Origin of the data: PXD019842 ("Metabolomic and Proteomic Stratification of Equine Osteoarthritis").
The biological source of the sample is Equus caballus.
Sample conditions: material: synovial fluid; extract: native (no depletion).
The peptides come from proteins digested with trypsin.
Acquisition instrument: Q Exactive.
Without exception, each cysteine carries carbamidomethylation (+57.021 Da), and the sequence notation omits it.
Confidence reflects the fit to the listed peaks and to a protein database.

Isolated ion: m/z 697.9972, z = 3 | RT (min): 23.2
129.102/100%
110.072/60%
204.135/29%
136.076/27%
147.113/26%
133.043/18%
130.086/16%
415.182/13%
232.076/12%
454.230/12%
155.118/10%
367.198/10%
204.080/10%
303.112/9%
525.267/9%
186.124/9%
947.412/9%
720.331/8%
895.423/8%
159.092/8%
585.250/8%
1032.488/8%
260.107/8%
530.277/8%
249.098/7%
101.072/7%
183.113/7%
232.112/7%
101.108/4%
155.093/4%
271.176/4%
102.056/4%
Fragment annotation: y1 +K (147.113), y2 +G (204.135), y3 +Y (367.198), y4 +S (454.230), y5 +A (525.267), y8 +NQQ (895.423), y9 +H (1032.488), b3 +KAA (271.176), b5 +CV (530.277), b8 +CQE (947.412), b12++ (720.331), y1-H2O (129.102), y1-NH3 (130.086), y2-H2O (186.124), b2-NH3 (183.113), a1 (101.108), internal AC-CO (204.080), internal AC (232.076), internal CV-CO (232.112), internal CV (260.107), internal AAC (303.112), imm Q (101.072), imm E (102.056), imm H (110.072), imm C(cam) (133.043), imm Y (136.076)
Top candidate: KAACVCQELHNQQASYGK
Confidence: 99%
Molecular formula: C86H138N28O29S2; Theoretical neutral mass: 2090.9626 Da; Precursor error: +3.4 ppm; Matched intensity: 89%; Cleavages seen: 11 of 17; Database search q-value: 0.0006; Protein: Serotransferrin (TF, P27425); Residues: 620-637; Taxon: Equus caballus; Order not fixed by the main ion series: K1-A3, C4-V5, C6-E8, N11-Q12